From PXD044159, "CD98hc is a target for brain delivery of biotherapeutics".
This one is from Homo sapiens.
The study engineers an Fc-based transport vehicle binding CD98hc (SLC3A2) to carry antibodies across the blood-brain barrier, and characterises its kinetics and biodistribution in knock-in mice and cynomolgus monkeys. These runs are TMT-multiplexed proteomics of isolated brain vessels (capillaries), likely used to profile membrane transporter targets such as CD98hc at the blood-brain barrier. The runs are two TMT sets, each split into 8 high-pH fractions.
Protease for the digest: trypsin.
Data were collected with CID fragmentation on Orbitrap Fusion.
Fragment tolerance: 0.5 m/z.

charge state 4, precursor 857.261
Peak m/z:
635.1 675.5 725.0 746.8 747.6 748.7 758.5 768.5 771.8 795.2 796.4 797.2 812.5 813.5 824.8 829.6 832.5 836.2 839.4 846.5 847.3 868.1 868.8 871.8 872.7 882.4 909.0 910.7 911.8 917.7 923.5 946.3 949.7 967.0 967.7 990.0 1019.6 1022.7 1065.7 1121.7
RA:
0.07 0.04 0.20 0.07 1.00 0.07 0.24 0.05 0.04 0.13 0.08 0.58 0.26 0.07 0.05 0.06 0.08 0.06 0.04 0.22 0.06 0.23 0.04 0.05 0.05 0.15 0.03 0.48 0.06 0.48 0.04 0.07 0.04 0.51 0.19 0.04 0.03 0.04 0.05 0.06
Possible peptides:
- [TMT6plex]-AGAGLGGVPGVGGLGVSAGAVVPQPGAGVK[TMT6plex]PGK[TMT6plex] [90%]
Molecular formula: C145[13C]12H264N39[15N]3O42
Bond coverage: 8 of 32
Source protein: Elastin (ELN, P15502)
Protein's organism: Homo sapiens
Observed mass: 3425.015 Da
Order not shown by the fragments: A1-V8, P9-V11, G12-V16, S17-A18, P23-K33
Peak labels: y11++ = 747.6; y12++ = 797.2; y13++ = 846.5; y14++ = 882.4; y15++ = 910.7; b8 = 812.5; b11 = 1065.7; b16++ = 725.0; b19++ = 832.5; b20++ = 868.1; b21++ = 917.7; b22++ = 967.0; b18-H2O++ = 795.2; b8 13C = 813.5